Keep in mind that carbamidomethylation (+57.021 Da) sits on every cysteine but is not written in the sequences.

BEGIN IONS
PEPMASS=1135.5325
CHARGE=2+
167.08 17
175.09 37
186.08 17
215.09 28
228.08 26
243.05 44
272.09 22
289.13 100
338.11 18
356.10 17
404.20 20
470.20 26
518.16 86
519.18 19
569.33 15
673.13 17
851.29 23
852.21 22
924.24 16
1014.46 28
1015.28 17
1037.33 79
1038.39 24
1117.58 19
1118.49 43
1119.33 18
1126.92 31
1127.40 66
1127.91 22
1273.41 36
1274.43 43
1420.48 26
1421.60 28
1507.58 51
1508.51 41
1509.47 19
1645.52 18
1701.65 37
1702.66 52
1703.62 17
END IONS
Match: EIINVGHSFHVNFE[Methyl]DNDNR - 65%; alternatively EIINVGHSFHVNFED[Methyl]NDNR - 25%
Observed mass: 2269.050 Da
Peak assignments for the first candidate: 175.09 [y1+], 215.09 [a2+], 243.05 [b2+], 272.09 [y2-NH3+], 289.13 [y2+], 338.11 [b3-H2O+], 356.10 [b3+], 404.20 [y3+], 470.20 [b4+], 518.16 [y4+], 519.18 [y4+ isotope], 569.33 [b5+], 851.29 [y14++], 1014.46 [y17++], 1037.33 [y8+], 1038.39 [y8+ isotope], 1117.58 [b10-NH3+], 1126.92 [precursor-H2O++], 1127.40 [precursor-NH3++], 1273.41 [y10+], 1420.48 [y11+], 1421.60 [y11+ isotope], 1507.58 [y12+], 1508.51 [y12+ isotope], 1701.65 [y14+]

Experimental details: Species: Homo sapiens. The sample: material: cervical cytology cells (ThinPrep liquid-based sample); method: Orbitrap Fusion Lumos, DDA. Enzyme: trypsin. Fragment masses are of low resolution, good to about 0.5 m/z.